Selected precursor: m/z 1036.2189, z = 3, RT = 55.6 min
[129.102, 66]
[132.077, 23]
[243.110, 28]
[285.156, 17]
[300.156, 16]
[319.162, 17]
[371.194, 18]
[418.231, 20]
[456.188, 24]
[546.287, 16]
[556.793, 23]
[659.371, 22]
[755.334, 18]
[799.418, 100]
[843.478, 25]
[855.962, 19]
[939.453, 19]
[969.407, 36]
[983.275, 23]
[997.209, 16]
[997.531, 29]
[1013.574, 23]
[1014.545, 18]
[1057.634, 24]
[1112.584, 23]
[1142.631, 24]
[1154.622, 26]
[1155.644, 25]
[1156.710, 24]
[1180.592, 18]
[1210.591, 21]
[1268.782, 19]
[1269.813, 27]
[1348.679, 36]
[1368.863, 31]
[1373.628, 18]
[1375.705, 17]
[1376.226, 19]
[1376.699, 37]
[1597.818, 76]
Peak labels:
- 129.102: y1-H2O
- 243.110: b2
- 285.156: int VGQ
- 300.156: int EGI
- 319.162: y3
- 371.194: int EGIA
- 418.231: y4
- 456.188: int PGWD
- 546.287: y5
- 659.371: y6
- 799.418: y15^2
- 843.478: y8
- 855.962: y16^2
- 939.453: b8-NH3
- 1112.584: b10
- 1142.631: y11
- 1375.705: y26-NH3^2
- 1597.818: y15
Best candidate: NQPIDFQLGVGQVIPGWDEGIALLQVGDK (probable)
Modified residues: none | Precursor error: +6.9 ppm | Bond coverage: 10 of 28 | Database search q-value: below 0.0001 | Organism: Cellulophaga lytica | Precursor neutral mass: 3105.635 Da | Order not shown by the fragments: N1-Q2, P3-V10, G11-V13, P15-D18, E19-I21, A22-L23, G27-K29

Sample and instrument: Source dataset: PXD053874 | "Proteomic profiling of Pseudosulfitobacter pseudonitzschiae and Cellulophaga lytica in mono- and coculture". The study covers Cellulophaga lytica and Pseudosulfitobacter pseudonitzschiae. Conditions of this sample: material: cells from agar colonies; medium: RMAR agar (1.2% agar). Protease for the digest: trypsin. These are HCD spectra acquired on Orbitrap Exploris 480.